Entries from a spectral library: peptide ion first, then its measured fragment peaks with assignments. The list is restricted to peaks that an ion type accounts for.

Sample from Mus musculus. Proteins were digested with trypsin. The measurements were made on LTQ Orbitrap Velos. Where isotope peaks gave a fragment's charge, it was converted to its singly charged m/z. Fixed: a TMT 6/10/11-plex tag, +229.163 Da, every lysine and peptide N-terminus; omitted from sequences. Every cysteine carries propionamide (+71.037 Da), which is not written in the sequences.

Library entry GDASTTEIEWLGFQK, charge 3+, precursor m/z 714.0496
102.055 | 7.3% "E immonium";
159.092 | 61.4% "W immonium";
230.172 | 8.3% "cleaved tag";
376.276 | 17.7% "y1+";
504.335 | 18.3% "y2+";
651.402 | 8.9% "y3+";
661.343 | 5.7% "b5+";
708.426 | 100.0% "y4+";
744.362 | 5.2% "b6-H2O+";
821.513 | 11.1% "y5+";
891.432 | 50.8% "b7+";
1004.507 | 10.6% "b8+";
1007.598 | 3.8% "y6+";
1133.557 | 67.0% "b9+"
Assignment confidence: 0.99

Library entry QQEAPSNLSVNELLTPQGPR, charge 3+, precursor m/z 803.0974
244.094 | 12.2% "int(NE)";
299.135 | 11.5% "int(PSN)";
554.307 | 61.9% "y5+";
655.354 | 55.0% "y6+";
686.369 | 100.0% "b4+";
768.439 | 46.5% "y7+";
881.521 | 38.1% "y8+";
984.499 | 45.5% "b7+";
1010.568 | 11.7% "y9+";
1097.580 | 44.1% "b8+";
1124.608 | 39.6% "y10+";
1166.608 | 13.0% "b9-H2O+";
1223.674 | 23.3% "y11+";
1310.709 | 13.3% "y12+";
1526.770 | 16.2% "b12+"
Assignment confidence: 0.99

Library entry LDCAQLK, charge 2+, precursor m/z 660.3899
230.170 | 84.5% "cleaved tag";
290.080 | 3.0% "int(DC)";
315.260 | 17.1% "a1+";
343.255 | 17.1% "b1+";
361.118 | 1.6% "int(DCA)";
374.148 | 2.7% "int(CAQ)";
376.276 | 32.3% "y1+";
458.282 | 47.4% "b2+";
489.361 | 19.7% "y2+";
600.391 | 3.6% "y3-NH3+";
604.334 | 10.0% "a3+";
617.421 | 13.2% "y3+";
632.328 | 14.9% "b3+";
675.370 | 6.9% "a4+";
688.456 | 11.7% "y4+";
703.367 | 19.5% "b4+";
803.432 | 11.3% "a5+";
831.425 | 33.2% "b5+";
862.501 | 22.0% "y5+";
916.512 | 3.9% "a6+";
944.507 | 14.5% "b6+";
960.506 | 1.8% "y6-NH3+";
977.532 | 21.0% "y6+";
1319.778 | 100.0% "p+"
Assignment confidence: 0.99

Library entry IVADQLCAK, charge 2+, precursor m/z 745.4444
230.171 | 100.0% "cleaved tag";
315.260 | 21.7% "a1+";
343.255 | 32.3% "b1+";
376.277 | 17.7% "y1+";
442.323 | 7.9% "b2+";
447.319 | 7.0% "y2+";
513.358 | 2.2% "b3+";
621.363 | 8.6% "y3+";
628.390 | 18.3% "b4+";
728.457 | 2.0% "a5+";
734.457 | 3.2% "y4+";
736.942 | 3.0% "p-NH3++";
756.448 | 9.8% "b5+";
862.505 | 4.3% "y5+";
869.537 | 4.1% "b6+";
977.540 | 2.8% "y6+";
1048.556 | 5.3% "y7+";
1114.626 | 3.8% "b8+";
1147.636 | 9.3% "y8+";
1489.886 | 38.7% "p+"
Assignment confidence: 0.99